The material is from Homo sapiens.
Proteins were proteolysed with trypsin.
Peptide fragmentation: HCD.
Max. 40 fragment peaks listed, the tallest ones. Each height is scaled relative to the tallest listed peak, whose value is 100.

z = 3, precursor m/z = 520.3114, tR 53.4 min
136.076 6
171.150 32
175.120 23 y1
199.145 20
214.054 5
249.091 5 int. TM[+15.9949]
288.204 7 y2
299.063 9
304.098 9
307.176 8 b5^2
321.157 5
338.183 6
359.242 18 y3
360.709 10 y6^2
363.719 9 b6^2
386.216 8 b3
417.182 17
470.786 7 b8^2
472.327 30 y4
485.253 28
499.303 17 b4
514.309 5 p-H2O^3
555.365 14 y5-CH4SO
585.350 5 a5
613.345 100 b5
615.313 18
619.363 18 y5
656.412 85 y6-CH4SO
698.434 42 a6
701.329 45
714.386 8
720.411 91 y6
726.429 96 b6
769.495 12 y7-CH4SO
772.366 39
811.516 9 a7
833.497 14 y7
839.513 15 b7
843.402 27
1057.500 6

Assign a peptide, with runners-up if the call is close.
RQTLNLITM[+15.9949]LAIR
Posterior probability: 99%

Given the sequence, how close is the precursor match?
Calculated m/z: 520.3081; error: +6.3 ppm.

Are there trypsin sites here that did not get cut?
Yes, 1: after R1.

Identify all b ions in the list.
b3, b4, b5, b6, b7 and b8.